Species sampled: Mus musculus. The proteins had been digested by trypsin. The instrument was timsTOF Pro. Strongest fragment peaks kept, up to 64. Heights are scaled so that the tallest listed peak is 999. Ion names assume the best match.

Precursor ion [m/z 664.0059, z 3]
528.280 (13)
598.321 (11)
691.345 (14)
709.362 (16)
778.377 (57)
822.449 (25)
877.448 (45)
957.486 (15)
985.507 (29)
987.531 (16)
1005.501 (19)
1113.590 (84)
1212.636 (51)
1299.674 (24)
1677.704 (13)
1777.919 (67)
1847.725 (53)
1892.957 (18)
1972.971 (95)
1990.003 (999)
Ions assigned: 528.28 y4; 691.35 y5 +Y; 778.38 y6 +S; 877.45 y7 +V; 1005.50 y8 +Q; 1777.92 y14; 1892.96 y15 +D; 709.36 b6; 822.45 b7 +I; 985.51 b8 +Y; 1212.64 b10 +QV; 1299.67 b11 +S; 1990.00 p
Leading candidate: PDKRPDIYQVSYFSFK
Confidence: 99%
Formula: C94H136N22O26
Precursor mass error: -1.9 ppm
Backbone bonds with an ion: 9 of 15
Species: Mus musculus